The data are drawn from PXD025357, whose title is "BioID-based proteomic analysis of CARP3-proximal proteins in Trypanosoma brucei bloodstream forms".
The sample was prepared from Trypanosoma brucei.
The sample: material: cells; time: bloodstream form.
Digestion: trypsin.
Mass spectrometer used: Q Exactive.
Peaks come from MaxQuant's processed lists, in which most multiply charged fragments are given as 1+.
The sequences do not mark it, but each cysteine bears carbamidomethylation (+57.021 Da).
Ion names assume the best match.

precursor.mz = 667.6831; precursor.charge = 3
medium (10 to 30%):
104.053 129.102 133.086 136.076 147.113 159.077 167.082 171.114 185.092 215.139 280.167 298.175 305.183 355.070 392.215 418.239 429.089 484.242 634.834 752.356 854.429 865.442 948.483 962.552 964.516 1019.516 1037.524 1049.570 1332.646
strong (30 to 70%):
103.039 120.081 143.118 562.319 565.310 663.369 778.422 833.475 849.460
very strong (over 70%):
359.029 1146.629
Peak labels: 104.05 is M immonium; 129.10 is y1-H2O; 143.12 is a2; 147.11 is y1; 171.11 is b2; 305.18 is y3; 392.22 is y4; 562.32 is y6; 663.37 is y7; 752.36 is b7; 833.48 is y9; 865.44 is b8; 948.48 is b9-H2O; 964.52 is y10; 1019.52 is b10-H2O; 1037.52 is b10
Sequence: AVSEDHLITAMGLTGLSTGK
Confidence: 99%
Modified residues: none | Calculated mass: 2000.0248 Da | Error: +1.3 ppm | Taxon: Trypanosoma brucei | Measured neutral mass: 2000.027 Da | Residues the ladder does not order: A1-V2, S3-L7, T9-A10, G12-L13, G15-L16, T18-G19